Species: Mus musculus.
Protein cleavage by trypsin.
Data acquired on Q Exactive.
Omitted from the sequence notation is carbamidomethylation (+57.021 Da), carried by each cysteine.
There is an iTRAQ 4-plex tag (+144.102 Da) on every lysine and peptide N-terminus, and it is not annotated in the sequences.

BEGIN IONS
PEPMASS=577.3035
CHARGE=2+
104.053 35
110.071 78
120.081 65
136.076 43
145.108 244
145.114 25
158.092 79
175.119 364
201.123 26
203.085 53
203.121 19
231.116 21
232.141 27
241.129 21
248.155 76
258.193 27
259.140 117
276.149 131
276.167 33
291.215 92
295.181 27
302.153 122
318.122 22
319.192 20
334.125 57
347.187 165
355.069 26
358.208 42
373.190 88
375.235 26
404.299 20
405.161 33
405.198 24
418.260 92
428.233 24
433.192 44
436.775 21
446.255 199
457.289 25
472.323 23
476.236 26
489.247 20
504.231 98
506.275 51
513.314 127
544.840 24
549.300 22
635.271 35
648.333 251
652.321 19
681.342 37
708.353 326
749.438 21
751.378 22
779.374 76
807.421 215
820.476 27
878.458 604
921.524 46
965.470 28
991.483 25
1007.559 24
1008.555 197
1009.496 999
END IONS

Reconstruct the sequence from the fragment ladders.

The precursor sits at m/z 577.3035 with charge 2+, so the neutral mass is 1152.592 Da.

y series, C-terminal residue first, counted from water plus a proton (19.018):
y1 175.119: +156.101 = R
y2 276.167: +101.048 = T
y3 375.235: +99.068 = V
y4 506.275: +131.040 = M
y6 708.353: +202.078 = a gap that could be A + M, or D + S, or T + T
y7 807.421: +99.068 = V
How far from the last y ion to MH+? 346.18 = a gap that could be A + M, or D + S, or T + T, after taking off the terminal +144.10

b series, read from the N-terminus, beginning at a proton (1.007):
b1 276.149: +275.142 = M with the terminal +144.10
b2 347.187: +71.038 = A
b3 446.255: +99.068 = V
b5 648.333: +202.078 = a gap that could be A + M, or D + S, or T + T
b6 779.374: +131.041 = M
Step from the final b ion to the whole peptide (MH+ - H2O): 356.22 = a gap that this step does not resolve

Result: MAV[gap 202.078]MVTR, incomplete where a mass is shown.

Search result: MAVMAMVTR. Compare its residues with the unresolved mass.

MA accounts for the 202.078 gap (calc. 202.078).
The whole peptide comes to 1152.594 Da, against 1152.592 measured.

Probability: 99%
Fragment matches:
imm(M)	104.053
whole tag	145.108
y1-NH3	158.092
y1	175.119
VT internal	201.123
MA internal	203.085
VM-CO internal	203.121
VM internal	231.116
a1	248.155
y2-NH3	259.140
b1	276.149
y2	276.167
AVM internal	302.153
a2	319.192
MAM internal	334.125
b2	347.187
y3-NH3	358.208
AVMA internal	373.190
y3	375.235
a3	418.260
VMAM internal	433.192
b3	446.255
y4-NH3	489.247
y4	506.275
b5	648.333
y6	708.353
a6	751.378
b6	779.374
y7	807.421